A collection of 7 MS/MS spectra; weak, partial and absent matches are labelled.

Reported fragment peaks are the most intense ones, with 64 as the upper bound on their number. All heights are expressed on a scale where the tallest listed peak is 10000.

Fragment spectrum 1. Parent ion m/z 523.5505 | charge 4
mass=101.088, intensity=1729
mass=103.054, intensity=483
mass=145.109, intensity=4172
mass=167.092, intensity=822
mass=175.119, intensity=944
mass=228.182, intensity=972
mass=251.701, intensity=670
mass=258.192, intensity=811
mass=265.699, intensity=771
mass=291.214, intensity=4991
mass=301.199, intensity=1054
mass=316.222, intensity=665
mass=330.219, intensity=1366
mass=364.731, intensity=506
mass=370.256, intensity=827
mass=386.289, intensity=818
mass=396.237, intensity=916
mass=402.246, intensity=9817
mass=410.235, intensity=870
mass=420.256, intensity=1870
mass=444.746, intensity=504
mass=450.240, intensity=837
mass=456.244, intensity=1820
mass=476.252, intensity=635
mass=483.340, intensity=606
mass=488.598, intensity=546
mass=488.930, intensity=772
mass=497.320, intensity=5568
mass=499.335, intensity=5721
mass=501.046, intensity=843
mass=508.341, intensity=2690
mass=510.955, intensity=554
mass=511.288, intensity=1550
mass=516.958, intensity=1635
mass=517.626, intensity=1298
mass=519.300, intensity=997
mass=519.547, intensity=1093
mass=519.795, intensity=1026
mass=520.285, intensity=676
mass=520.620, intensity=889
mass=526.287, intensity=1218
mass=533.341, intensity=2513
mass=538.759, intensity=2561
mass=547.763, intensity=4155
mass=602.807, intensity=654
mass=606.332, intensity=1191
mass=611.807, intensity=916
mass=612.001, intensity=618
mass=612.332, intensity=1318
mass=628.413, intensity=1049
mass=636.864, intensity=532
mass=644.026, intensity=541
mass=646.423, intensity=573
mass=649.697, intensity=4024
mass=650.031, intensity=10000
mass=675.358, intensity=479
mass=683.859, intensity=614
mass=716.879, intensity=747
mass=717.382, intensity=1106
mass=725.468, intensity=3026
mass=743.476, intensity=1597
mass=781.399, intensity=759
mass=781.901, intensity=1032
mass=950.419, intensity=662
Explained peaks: none made
Top hit: not identified

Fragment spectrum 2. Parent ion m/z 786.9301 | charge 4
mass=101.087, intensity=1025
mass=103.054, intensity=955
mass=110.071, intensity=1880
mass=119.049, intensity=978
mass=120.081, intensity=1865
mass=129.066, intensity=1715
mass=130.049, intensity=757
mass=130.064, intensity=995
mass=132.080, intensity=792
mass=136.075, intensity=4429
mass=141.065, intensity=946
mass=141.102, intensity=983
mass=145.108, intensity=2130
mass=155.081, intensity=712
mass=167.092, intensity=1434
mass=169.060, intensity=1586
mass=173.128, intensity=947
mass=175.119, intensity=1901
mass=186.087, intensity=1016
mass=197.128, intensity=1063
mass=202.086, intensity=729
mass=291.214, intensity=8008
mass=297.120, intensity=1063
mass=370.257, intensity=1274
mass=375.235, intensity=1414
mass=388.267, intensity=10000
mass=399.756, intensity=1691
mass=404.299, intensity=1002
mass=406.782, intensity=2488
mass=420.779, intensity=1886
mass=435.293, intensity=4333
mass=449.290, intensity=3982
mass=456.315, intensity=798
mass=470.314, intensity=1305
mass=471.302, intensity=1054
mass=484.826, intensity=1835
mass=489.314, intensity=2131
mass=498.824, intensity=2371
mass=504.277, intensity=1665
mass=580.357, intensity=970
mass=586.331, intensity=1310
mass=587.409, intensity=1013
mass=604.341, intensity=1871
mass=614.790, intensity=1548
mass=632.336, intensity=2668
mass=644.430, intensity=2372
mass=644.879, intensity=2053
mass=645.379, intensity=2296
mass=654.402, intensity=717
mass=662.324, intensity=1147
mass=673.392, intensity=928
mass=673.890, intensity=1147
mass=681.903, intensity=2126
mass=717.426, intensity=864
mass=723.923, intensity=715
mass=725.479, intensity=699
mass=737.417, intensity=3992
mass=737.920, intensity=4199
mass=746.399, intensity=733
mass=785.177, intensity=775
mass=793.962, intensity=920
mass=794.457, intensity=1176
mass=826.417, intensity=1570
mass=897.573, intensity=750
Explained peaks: none made
Top hit: unassigned

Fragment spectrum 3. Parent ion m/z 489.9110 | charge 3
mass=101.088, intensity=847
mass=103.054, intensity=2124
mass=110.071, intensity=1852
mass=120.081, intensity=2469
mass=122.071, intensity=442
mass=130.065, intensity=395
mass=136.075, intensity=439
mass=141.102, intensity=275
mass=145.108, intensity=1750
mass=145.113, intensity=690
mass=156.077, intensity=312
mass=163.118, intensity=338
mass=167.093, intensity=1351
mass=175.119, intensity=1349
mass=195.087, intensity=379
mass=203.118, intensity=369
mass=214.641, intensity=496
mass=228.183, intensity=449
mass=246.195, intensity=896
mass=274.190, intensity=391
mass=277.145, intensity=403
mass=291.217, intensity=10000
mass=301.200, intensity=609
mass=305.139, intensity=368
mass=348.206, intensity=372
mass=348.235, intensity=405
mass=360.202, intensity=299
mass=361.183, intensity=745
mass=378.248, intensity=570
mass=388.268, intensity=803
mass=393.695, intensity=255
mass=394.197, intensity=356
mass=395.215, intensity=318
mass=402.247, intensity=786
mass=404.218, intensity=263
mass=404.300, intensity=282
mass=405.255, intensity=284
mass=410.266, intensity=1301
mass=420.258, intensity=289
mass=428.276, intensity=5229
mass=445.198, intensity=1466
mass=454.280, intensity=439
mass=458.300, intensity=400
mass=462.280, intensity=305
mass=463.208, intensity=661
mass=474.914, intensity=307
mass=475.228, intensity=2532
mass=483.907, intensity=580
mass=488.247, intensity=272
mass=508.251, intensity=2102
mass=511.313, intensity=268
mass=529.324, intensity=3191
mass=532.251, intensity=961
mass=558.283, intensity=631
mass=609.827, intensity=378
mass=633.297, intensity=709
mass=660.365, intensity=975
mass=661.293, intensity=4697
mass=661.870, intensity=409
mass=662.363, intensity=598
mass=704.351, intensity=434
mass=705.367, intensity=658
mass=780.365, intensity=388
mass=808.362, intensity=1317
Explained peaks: y1 (291.22); y2 (428.28); y2^2 (214.64); y3 (529.32); y4 (660.37); y5^2 (404.22); b2 (360.20); b3 (475.23); b4 (532.25); b5 (661.29); b6 (808.36); y1-17 (274.19); y2-18 (410.27); y3-18 (511.31); y5-18^2 (395.22); y7-18^2 (488.25); a5 (633.30); a6 (780.37); precursor-18^3 (483.91); immonium H (110.07); immonium F (120.08)
Top hit: (itraq4)-SQN(deam)GEFMTHK(itraq4), highly likely, 90%; else (itraq4)-SQ(deam)NGEFMTHK(itraq4), less likely, 5%
The doubt is over which residue is modified.
PTMs: an iTRAQ 4-plex tag on the N-terminus, deamidation on N3 and an iTRAQ 4-plex tag on K10
Elemental formula: C57[13C]6H98N16[15N]2O20S
Mass error: +3.0 ppm

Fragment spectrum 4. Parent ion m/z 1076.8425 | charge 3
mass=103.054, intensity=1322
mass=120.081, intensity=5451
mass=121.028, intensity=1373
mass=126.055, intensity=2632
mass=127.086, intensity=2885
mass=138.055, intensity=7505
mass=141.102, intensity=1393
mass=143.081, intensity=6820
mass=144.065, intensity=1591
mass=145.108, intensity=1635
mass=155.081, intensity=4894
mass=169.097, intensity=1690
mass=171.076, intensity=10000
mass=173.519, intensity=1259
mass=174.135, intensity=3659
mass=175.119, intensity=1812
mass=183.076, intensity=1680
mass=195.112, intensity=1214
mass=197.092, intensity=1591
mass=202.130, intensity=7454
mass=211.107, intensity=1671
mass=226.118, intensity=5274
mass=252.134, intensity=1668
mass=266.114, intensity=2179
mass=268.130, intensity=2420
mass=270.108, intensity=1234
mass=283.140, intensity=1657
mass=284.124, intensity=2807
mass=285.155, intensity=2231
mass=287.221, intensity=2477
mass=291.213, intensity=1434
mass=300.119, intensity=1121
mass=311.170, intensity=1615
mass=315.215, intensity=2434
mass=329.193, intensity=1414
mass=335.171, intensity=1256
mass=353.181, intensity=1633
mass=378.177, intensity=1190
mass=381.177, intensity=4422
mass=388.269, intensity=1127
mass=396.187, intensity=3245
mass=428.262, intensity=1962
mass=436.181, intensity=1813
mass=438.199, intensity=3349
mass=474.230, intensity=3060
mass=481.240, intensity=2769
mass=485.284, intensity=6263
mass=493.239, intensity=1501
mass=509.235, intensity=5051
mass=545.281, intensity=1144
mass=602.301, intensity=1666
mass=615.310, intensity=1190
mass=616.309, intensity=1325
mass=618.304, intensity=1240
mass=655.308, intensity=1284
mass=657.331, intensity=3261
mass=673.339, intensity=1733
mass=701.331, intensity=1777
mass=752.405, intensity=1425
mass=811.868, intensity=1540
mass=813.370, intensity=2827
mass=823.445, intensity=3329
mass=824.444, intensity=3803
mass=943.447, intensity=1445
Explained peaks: y1 (175.12); y3 (329.19); b1 (202.13); b2 (315.22); b3 (428.26); b4 (485.28); b7 (752.41); b8 (823.45); y8-17^2 (378.18); a1 (174.14); a2 (287.22); PGA internal (226.12); GPP internal (252.13); GP(ox)P internal (268.13); GPQ internal (283.14); P(ox)GP(ox) internal (284.12); GEP(ox) internal (300.12); P(ox)GP(ox)P internal (381.18); P(ox)GPQ internal (396.19); P(ox)GP(ox)PG internal (438.20); PGAP(ox)GP internal (493.24); P(ox)GP(ox)PGA internal (509.24); immonium F (120.08); cleaved tag (145.11)
Top hit: (itraq4)-GLP(ox)GP(ox)PGAP(ox)GPQGFQGPPGEP(ox)GEP(ox)GASGPMGPR, less likely, 10%; else (itraq4)-GLP(ox)GP(ox)PGAP(ox)GPQGFQGPP(ox)GEPGEP(ox)GASGPMGPR, less likely, 10%; else (itraq4)-GLP(ox)GPP(ox)GAP(ox)GPQGFQGP(ox)PGEPGEP(ox)GASGPMGPR, less likely, 10%
The doubt is over which residue is modified.

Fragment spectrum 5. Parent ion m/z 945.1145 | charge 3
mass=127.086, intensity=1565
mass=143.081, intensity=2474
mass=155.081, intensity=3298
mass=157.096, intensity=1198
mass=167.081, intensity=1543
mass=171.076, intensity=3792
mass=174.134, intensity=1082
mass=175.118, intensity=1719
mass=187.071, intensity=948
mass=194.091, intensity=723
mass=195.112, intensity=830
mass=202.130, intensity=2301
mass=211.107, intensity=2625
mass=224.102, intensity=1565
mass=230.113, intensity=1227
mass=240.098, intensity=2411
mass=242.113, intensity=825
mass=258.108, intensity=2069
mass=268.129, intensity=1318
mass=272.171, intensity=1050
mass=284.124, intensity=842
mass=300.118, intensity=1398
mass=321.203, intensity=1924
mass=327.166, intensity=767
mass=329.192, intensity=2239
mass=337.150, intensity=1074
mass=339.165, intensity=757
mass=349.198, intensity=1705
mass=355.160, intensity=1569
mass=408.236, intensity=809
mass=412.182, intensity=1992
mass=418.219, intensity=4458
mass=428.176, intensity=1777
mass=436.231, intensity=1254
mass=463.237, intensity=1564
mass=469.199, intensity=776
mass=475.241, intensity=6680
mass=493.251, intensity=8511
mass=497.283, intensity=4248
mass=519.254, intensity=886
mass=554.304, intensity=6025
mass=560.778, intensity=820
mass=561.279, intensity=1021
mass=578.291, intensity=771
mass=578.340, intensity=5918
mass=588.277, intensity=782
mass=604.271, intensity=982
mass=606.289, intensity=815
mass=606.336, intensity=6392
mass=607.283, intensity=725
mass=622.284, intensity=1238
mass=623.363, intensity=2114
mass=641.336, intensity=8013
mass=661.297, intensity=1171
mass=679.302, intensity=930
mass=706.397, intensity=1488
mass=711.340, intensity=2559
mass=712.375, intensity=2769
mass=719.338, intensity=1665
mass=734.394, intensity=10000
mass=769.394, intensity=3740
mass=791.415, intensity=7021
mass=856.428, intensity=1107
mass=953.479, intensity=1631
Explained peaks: y1 (175.12); y2 (272.17); y3 (329.19); y5 (497.28); y6 (554.30); y7 (641.34); y8 (712.38); y9 (769.39); y10 (856.43); y11 (953.48); y16^2 (719.34); b1 (202.13); b2 (349.20); b3 (436.23); b4 (493.25); b5 (606.34); b6 (734.39); b7 (791.42); y13-18^2 (560.78); b3-18 (418.22); b4-18 (475.24); a1 (174.13); a2 (321.20); a3 (408.24); a5 (578.34); a6 (706.40); GP-28 internal (127.09); P(ox)G-28 internal (143.08); GP internal (155.08); P(ox)G internal (171.08); GE internal (187.07); PP internal (195.11); PP(ox) internal (211.11); PGS-18 internal (224.10); EQ-28 internal (230.11); EQ-18 internal (240.10); PGS internal (242.11); EQ internal (258.11); GPP(ox) internal (268.13); P(ox)GE internal (300.12); PPGS internal (339.17); PGSP(ox) internal (355.16); EQGP internal (412.18); P(ox)GEQ internal (428.18); PP(ox)GPPG internal (519.25); y13-18^2 M+1 (561.28)
Top hit: (itraq4)-GFSGLQGPP(ox)GPPGSP(ox)GEQGPSGASGPAGPR, less likely, 15%; else (itraq4)-GFSGLQGPP(ox)GPP(ox)GSPGEQGPSGASGPAGPR, less likely, 15%; else (itraq4)-GFSGLQGPPGPP(ox)GSP(ox)GEQGPSGASGPAGPR, less likely, 5%
The doubt is over which residue is modified.

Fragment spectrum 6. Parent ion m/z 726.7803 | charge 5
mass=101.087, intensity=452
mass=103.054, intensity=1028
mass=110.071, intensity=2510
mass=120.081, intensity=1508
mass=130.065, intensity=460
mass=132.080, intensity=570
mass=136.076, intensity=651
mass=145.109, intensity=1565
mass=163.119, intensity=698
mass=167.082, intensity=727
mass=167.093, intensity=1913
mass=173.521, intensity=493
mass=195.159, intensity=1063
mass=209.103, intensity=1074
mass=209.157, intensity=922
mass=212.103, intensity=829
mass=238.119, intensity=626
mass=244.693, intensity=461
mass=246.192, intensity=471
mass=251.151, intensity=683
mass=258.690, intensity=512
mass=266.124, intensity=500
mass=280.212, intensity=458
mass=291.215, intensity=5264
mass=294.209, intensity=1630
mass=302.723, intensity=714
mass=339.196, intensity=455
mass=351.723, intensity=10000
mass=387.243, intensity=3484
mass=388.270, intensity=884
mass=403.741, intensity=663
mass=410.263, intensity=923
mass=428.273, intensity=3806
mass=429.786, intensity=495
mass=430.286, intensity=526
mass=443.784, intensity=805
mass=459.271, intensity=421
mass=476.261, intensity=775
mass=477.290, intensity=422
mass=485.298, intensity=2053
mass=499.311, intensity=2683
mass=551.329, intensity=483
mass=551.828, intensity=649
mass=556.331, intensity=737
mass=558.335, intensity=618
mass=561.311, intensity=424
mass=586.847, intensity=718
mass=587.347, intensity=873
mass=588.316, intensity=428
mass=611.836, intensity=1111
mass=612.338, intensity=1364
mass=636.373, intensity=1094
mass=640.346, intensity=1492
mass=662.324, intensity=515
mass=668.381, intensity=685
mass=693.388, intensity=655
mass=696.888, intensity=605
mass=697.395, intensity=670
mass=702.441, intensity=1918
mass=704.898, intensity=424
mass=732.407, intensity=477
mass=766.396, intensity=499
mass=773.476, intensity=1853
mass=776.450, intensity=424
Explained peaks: none made
Top hit: none found

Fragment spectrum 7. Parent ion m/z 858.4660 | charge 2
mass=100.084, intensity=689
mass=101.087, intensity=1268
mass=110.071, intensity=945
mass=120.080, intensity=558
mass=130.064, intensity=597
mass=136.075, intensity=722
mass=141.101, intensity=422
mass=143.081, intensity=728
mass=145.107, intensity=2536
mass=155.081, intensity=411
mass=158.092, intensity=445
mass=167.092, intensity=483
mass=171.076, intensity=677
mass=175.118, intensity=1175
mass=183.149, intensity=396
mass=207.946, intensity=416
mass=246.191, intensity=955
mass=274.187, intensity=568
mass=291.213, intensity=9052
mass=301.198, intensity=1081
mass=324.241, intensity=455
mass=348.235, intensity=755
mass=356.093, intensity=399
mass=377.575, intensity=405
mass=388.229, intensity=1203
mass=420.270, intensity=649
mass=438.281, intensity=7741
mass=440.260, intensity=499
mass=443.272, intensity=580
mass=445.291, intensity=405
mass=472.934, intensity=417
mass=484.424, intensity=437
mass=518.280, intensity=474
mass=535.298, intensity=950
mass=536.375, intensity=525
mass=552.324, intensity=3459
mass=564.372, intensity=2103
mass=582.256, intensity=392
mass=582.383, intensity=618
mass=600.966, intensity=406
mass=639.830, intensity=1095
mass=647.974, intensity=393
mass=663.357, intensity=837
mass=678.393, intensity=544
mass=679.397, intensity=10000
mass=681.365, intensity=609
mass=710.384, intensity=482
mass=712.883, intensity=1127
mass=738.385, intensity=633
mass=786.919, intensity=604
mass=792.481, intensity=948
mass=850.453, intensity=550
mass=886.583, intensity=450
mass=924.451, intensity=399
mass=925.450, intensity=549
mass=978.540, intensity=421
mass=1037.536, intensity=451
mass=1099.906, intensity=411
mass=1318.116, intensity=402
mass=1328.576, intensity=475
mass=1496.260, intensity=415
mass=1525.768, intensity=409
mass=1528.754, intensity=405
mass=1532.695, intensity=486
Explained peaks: y1 (291.21); y2 (438.28); y3 (552.32); y4 (738.39); y6 (924.45); y7 (1037.54); y9^2 (712.88); b2 (564.37); b3 (679.40); b4 (792.48); b6 (978.54); b8^2 (639.83); y1-17 (274.19); y2-18 (420.27); y3-17 (535.30); a2 (536.38); K(itraq4)D internal (388.23); immonium F (120.08); cleaved tag (145.11)
Top hit: (itraq4)-FK(itraq4)DLGEE(cam)NFK(itraq4), about even, 40%; else (itraq4)-FK(itraq4)DLGE(cam)ENFK(itraq4), less likely, 35%
The doubt is over which residue is modified.

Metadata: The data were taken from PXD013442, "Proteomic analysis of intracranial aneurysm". Species: Homo sapiens. Conditions of this sample: material: brain vessel tissue; groups in itraq mix: control and three intracranial aneurysm subgroups (pooled). Digest: trypsin. Instrument used: LTQ Orbitrap. Fragmentation used: HCD.